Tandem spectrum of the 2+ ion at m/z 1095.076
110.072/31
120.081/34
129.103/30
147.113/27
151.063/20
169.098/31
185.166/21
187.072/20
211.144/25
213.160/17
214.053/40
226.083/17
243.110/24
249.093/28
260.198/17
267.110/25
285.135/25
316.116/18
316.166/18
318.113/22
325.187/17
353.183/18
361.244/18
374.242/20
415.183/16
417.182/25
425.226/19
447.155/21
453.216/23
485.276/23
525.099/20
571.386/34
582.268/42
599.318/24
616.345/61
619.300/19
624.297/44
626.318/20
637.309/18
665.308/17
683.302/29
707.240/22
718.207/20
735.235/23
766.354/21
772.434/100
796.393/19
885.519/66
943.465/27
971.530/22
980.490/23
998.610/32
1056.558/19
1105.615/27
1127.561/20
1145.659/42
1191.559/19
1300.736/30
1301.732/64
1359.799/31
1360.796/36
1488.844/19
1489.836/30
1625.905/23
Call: TM(ox)PAFHETLFILGVNQNLK - 99%
Formula: C100H157N25O28S | Calculated monoisotopic mass: 2188.1351 Da | Intensity explained: 52% | Protein match: Ferredoxin-fold anticodon-binding domain-containing protein 1 (FDXACB1, Q9BRP7) | Location: 386-404 | Species: Homo sapiens | Observed mass: 2188.137 Da
Peak labels:
110.072: Imm-H
120.081: Imm-F
129.103: y1-H2O
147.113: y1
249.093: b2
260.198: y2
316.166: int(PAF)
353.183: b4-CH4SO
374.242: y3
417.182: b4
485.276: y4-NH3
582.268: int(PAFHE)
599.318: y5-NH3
616.345: y5
637.309: b6-CH4SO
683.302: b6-H2O
766.354: b7-CH4SO
772.434: y7
885.519: y8
980.490: b9-CH4SO
998.610: y9
1127.561: b10-CH4SO
1145.659: y10
1191.559: b10
1359.799: y12
1360.796: y12+i
1488.844: y13
1489.836: y13+i
1625.905: y14

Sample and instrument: Species of origin: Homo sapiens. Fragmentation technique: HCD.